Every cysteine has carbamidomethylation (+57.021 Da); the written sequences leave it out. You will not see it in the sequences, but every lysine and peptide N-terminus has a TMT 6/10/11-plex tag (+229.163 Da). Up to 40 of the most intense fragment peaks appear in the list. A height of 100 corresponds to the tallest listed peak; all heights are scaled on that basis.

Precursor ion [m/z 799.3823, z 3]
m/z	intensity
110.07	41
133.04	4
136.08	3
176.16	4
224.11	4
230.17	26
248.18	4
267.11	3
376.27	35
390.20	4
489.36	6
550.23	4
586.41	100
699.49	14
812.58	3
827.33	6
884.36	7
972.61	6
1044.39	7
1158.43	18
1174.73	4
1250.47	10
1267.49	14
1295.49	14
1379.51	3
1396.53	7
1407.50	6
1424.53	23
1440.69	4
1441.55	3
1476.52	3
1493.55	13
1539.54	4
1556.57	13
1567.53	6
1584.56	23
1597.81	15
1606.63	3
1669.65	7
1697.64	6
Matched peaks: y3 (586.41), H immonium (110.07), y1 (376.27), whole tag (230.17), b9 (1424.53), b10 (1584.56), b7 (1158.43), b8 (1295.49), a8 (1267.49), y4 (699.49), a10 (1556.57), b6 (1044.39), a9 (1396.53), b5 (884.36), a11 (1669.65), b4 (827.33), b10-NH3 (1567.53), y2 (489.36), b9-NH3 (1407.50), y6 (972.61), b11 (1697.64), b2 (550.23), b1 (390.20), C(cam) immonium (133.04), y5 (812.58), internal HE (267.11), Y immonium (136.08)
Suggested sequence: CCYNGCNHECLIPIK (secure)
Formula: C95[13C]8H164N26[15N]2O29S4
Error: -2.5 ppm
Explained intensity: 85%
Bonds covered: 13 of 14
From protein: WAP domain-containing protein (NEMVEDRAFT_v1g113727, A7SCV5)
Protein's organism: Nematostella vectensis
Neutral mass: 2395.125 Da
Order taken from the database: Y3-N4

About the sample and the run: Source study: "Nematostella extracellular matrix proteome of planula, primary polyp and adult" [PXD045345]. Sample source (organism): Nematostella vectensis. The sample: material: decellularized mesoglea (extracellular matrix). Protease: trypsin. Run on Q Exactive.